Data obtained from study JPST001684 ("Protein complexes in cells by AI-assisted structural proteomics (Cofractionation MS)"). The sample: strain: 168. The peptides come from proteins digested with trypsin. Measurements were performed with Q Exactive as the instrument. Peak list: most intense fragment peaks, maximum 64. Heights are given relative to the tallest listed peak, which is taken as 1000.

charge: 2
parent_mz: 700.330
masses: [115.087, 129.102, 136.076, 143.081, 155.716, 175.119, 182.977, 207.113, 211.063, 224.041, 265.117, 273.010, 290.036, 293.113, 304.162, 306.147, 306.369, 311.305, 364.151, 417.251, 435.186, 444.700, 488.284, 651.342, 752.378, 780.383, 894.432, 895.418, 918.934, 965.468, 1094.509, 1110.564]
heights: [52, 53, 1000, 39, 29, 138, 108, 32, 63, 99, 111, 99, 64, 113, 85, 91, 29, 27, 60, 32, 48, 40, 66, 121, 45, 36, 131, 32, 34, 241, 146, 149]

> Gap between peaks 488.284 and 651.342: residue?
Gap: 163.058 | Match: tyrosine (Y) | Residue mass: 163.063

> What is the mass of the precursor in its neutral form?
It comes to 1398.645 Da, via (m/z − 1.00728) × 2.

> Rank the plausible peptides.
AAYEANEYAIER
Assignment confidence: very high, 99%

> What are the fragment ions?
a2 = 115.09; imm(Y) = 136.08; b2 = 143.08; y1 = 175.12; int(YE-CO) = 265.12; int(YE) = 293.11; y2 = 304.16; b3 = 306.15; int(AYE) = 364.15; y3 = 417.25; b4 = 435.19; y4 = 488.28; y5 = 651.34; y6 = 780.38; y7 = 894.43; y8 = 965.47; y9 = 1094.51

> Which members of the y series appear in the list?
y1, y2, y3, y4, y5, y6, y7, y8 and y9.

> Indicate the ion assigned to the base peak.
The signal at m/z 136.076 corresponds to imm(Y), namely the immonium ion of tyrosine.

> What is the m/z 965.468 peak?
What appears at m/z 965.468 is y8, namely the last 8 residues (ANEYAIER), charge 1+.

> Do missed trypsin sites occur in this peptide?
Missed sites: 0.